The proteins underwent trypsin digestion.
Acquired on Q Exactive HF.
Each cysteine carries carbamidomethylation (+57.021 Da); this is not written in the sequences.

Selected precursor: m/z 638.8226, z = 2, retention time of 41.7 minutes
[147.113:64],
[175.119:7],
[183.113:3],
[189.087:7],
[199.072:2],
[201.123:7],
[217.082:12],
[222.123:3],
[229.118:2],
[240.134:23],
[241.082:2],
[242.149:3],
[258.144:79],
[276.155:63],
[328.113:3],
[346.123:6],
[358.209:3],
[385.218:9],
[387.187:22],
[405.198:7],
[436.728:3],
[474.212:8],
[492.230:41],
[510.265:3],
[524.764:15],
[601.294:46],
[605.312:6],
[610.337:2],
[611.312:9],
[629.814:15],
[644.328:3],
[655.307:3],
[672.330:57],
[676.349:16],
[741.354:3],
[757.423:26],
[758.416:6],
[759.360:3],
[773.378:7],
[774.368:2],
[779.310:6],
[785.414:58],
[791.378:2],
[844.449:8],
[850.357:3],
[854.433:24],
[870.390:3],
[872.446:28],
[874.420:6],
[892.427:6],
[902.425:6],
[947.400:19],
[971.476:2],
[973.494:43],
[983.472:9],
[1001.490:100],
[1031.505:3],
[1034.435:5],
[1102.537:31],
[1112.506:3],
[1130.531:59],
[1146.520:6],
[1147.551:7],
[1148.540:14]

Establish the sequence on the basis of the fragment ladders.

The precursor's neutral mass is 1275.631 Da, given m/z 638.8226 and charge 2+.

y ions in order from the C-terminus, measured from water plus a proton (19.018):
y1 147.113: +128.095 = K
y2 276.155: +129.042 = E
y3 405.198: +129.043 = E
y4 492.230: +87.032 = S
y5 605.312: +113.082 = L/I
y6 676.349: +71.037 = A
y7 791.378: +115.029 = D
y8 892.427: +101.049 = T
The gap from the last y ion to the whole peptide (MH+) is 384.21, which corresponds to an unresolved gap

For the b series, read from the N-terminus and start from a proton (1.007):
b2 229.118: +228.111 = a gap (could be D + L/I, or E + V, or M + P, in either order)
b3 385.218: +156.100 = R
b5 601.294: +216.076 = a gap (could be D + T, or E + S, in either order)
b6 672.330: +71.036 = A
b7 785.414: +113.084 = L/I
b8 872.446: +87.032 = S
b9 1001.490: +129.044 = E
b10 1130.531: +129.041 = E
Step from the last b ion to MH+ less water: 128.10 = K

These steps get as far as [gap 228.111]RTDALSEEK, leaving the gaps open. I and L are not distinguished.

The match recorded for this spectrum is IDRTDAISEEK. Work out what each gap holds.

ID accounts for the 228.111 gap (calc. 228.111).
Its calculated mass is 1275.631 Da, and the precursor gives 1275.631.

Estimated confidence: very strong
Peak annotations:
147.113: y1
276.155: y2
405.198: y3
492.230: y4
605.312: y5
676.349: y6
791.378: y7
892.427: y8
524.764: y9(2+)
229.118: b2
385.218: b3
601.294: b5
672.330: b6
785.414: b7
872.446: b8
436.728: b8(2+)
1001.490: b9
1130.531: b10
258.144: y2-H2O
387.187: y3-H2O
874.420: y8-H2O
1031.505: y9-NH3
1146.520: y10-NH3
655.307: b6-NH3
854.433: b8-H2O
983.472: b9-H2O
201.123: a2
757.423: a7
844.449: a8
973.494: a9
1102.537: a10
629.814: precursor-H2O(2+)
189.087: internal TD-CO
199.072: internal TD-H2O
217.082: internal TD
328.113: internal SEE-H2O
346.123: internal SEE